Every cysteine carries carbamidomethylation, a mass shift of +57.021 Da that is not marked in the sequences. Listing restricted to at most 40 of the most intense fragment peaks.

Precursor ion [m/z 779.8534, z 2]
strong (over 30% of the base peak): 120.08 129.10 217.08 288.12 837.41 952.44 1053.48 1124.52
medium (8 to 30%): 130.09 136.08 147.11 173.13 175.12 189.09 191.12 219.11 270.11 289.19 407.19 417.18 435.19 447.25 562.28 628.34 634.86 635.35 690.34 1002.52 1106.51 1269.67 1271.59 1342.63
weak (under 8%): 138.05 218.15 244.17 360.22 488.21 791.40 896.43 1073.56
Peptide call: SEAFATDFQDSAAAK, 0.99
Formula: C67H99N17O26; Precursor mass error: -1.6 ppm; Bond coverage: 13 of 14; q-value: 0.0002; Precursor neutral mass: 1557.692 Da; Order taken from the database: S1-E2
Ions assigned: b3 at 288.12; b2 at 217.08; y10 at 1053.48; y11 at 1124.52; y9 at 952.44; y1-H2O at 129.10; y8 at 837.41; immonium F at 120.08; internal-AF at 219.11; a2 at 189.09; y12 at 1271.59; internal-AF-CO at 191.12; y5 at 447.25; y1 at 147.11; a4 at 407.19; y7 at 690.34; b4 at 435.19; y6 at 562.28; b3-H2O at 270.11; y3 at 289.19; y13 at 1342.63; y11-H2O at 1106.51; b4-H2O at 417.18; y1-NH3 at 130.09; y4 at 360.22; y2 at 218.15; b5-H2O at 488.21

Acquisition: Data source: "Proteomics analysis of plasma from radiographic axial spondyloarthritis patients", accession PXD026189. Species sampled: Homo sapiens. Recorded for this sample: material: depleted plasma; time: baseline; treatment: none (pre-treatment); clinical group: axial spondyloarthritis, non-responder. The protease here was trypsin. Source instrument: Q Exactive HF.